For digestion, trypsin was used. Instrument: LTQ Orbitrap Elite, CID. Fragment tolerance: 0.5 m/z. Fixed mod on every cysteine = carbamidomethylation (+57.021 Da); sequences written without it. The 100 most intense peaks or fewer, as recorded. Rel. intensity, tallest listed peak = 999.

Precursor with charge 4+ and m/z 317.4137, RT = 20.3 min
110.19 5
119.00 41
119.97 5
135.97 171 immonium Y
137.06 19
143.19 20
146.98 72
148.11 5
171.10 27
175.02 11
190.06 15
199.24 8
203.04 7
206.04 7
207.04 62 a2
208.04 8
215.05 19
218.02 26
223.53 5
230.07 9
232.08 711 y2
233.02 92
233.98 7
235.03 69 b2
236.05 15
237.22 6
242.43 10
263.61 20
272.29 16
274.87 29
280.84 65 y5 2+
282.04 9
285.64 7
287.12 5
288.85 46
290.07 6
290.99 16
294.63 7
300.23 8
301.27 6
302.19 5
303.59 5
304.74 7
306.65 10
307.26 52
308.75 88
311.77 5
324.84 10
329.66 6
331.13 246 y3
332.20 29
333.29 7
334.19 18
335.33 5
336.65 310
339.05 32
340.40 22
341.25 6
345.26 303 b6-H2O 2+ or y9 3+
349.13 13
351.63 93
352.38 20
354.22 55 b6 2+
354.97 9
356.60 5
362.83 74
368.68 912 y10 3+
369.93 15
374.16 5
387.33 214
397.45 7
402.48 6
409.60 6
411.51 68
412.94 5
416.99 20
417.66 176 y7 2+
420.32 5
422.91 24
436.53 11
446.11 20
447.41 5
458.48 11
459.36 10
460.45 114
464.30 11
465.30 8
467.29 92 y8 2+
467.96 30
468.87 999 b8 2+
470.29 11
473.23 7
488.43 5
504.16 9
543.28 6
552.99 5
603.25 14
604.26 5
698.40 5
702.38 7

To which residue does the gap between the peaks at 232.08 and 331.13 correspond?
With a residue mass of 99.07, valine (V) matches the gap of 99.05.

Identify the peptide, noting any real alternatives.
YAVVHHNDVGR
ID confidence: 99%

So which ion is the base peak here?
m/z 468.87 is due to b8 2+, that is, the first 8 residues (YAVVHHND), charge 2+.

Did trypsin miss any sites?
No.